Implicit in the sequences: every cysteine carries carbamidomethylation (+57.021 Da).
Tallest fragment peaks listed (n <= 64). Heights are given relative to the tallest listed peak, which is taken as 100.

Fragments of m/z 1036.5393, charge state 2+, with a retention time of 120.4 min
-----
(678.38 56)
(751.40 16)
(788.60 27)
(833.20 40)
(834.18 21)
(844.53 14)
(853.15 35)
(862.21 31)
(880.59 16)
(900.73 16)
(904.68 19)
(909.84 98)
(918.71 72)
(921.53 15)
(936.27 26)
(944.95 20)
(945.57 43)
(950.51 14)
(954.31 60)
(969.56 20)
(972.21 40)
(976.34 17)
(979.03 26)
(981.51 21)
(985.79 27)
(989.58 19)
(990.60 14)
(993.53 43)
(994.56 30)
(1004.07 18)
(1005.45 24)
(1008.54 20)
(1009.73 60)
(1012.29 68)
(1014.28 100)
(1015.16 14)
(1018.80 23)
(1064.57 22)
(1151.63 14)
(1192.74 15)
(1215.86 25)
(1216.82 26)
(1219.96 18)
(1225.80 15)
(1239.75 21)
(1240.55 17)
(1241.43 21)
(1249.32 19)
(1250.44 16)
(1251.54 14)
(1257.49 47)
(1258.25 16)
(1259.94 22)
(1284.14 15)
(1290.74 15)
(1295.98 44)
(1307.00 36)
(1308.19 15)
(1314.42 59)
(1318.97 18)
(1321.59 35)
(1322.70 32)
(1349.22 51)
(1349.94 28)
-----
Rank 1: SSGIHTPTVIASGIGTADGIAF
Confidence in the match: highly likely
PTMs: none | Formula: C91H146N24O31 | Monoisotopic mass: 2071.0586 Da | Mass error: +2.6 ppm | Bonds covered: 6 of 21 | Taxon: Homo sapiens | Order taken from the database: S1-V9, G13-I14, G15-I20, A21-F22
Peaks accounted for: 751.40 = y8 | 880.59 = b9 | 918.71 = b20^2+ | 921.53 = y10 | 993.53 = b10 | 994.56 = b10 13C | 1008.54 = y11 | 1064.57 = b11 | 1151.63 = b12 | 1192.74 = y13 | 1321.59 = b14 | 1322.70 = b14 13C

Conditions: The sample derives from Homo sapiens. Experimental condition: method: Orbitrap Fusion Lumos, chymotrypsin digest, CID. The peptides come from proteins digested with chymotrypsin. Ions fragmented via CID. The fragment scans are low resolution (about ±0.5 m/z).